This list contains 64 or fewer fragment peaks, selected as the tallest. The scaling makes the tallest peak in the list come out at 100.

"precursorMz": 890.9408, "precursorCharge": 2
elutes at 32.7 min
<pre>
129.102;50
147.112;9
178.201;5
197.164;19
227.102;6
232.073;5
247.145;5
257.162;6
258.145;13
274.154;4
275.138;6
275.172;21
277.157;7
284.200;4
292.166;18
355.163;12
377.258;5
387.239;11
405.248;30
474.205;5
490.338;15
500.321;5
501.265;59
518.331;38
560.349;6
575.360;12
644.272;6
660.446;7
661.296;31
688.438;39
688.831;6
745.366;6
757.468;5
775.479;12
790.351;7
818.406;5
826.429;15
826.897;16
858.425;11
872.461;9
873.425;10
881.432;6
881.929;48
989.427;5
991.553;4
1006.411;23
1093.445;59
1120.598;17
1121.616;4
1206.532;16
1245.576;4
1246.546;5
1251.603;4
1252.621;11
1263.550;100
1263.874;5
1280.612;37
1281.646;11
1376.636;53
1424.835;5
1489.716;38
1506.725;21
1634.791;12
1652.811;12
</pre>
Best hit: KYLLGLSDTEC[+57.0215]PEQK
How sure: secure
Lower-ranked matches: none
Formula: C77H125N19O27S | Precursor mass error: -2.4 ppm | Matched intensity: 87% | Neutral mass: 1779.867 Da | Order not fixed by the main ion series: D8-T9, P12-E13
Peak assignments: y(1)-H2O 129.10 | y(1) 147.11 | int PE 227.10 | y(2)-H2O 257.16 | y(2)-NH3 258.15 | b(2)-H2O 274.15 | b(2)-NH3 275.14 | y(2) 275.17 | int YL 277.16 | b(2) 292.17 | int PEQ 355.16 | a(3) 377.26 | b(3)-H2O 387.24 | b(3) 405.25 | a(4) 490.34 | b(4)-H2O 500.32 | y(4) 501.27 | b(4) 518.33 | b(5) 575.36 | y(5)-NH3 644.27 | a(6) 660.45 | y(5) 661.30 | b(6) 688.44 | y(12)^2+ 688.83 | y(13)^2+ 745.37 | b(7)-H2O 757.47 | b(7) 775.48 | y(6) 790.35 | y(14)^2+ 826.90 | prec-H2O^2+ 881.93 | b(9) 991.55 | y(8) 1006.41 | y(9) 1093.45 | b(10) 1120.60 | y(10) 1206.53 | y(11)-NH3 1246.55 | a(11) 1252.62 | y(11) 1263.55 | b(11) 1280.61 | y(12) 1376.64 | y(13) 1489.72 | b(13) 1506.73 | b(14) 1634.79 | y(14) 1652.81

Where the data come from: Sample details: run type: standard. MS/MS fragmentation: HCD. Material: synthetic peptides.